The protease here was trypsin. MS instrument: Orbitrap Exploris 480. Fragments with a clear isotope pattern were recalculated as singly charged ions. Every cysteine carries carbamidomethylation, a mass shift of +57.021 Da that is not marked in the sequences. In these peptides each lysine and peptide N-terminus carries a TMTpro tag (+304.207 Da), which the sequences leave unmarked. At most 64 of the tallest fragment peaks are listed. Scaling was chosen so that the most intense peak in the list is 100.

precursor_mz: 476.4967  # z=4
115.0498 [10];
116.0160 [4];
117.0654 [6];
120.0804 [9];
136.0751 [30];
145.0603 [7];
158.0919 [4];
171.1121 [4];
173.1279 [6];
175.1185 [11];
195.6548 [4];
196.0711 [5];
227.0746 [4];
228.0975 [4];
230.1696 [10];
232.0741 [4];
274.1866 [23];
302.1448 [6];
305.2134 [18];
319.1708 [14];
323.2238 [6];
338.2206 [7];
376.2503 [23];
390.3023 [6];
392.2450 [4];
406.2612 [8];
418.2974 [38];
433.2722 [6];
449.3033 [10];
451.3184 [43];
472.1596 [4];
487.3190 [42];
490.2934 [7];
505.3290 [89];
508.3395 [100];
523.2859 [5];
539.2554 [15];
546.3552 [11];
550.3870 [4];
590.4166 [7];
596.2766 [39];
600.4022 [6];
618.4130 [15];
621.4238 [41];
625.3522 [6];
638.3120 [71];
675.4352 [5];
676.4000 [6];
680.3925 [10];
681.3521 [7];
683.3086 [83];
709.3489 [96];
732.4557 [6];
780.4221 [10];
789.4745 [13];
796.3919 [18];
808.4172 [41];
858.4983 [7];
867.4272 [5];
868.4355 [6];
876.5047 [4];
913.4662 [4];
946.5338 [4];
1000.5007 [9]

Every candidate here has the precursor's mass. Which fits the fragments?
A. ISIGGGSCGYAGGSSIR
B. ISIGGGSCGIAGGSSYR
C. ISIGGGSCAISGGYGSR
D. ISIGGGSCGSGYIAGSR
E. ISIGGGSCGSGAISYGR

Result: C, ISIGGGSCAISGGYGSR.

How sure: 0.99
Interpreted peaks:
  505.3290 b2
  683.3086 y7
  487.3190 b2-H2O
  596.2766 y6
  418.2974 b1
  136.0751 imm. Y
  796.3919 y8
  305.2134 intact tag
  539.2554 y5
  618.4130 b3
  319.1708 y3
  789.4745 b6
  175.1185 y1
  115.0498 int. GG
  858.4983 b7-H2O
  145.0603 int. GS
  590.4166 a3
  302.1448 y3-NH3
  732.4557 b5
  600.4022 b3-H2O
  117.0654 int. GS-CO
  390.3023 a1
  675.4352 b4
  867.4272 y9
  876.5047 b7
  158.0919 y1-NH3
  232.0741 int. CA
  171.1121 int. IG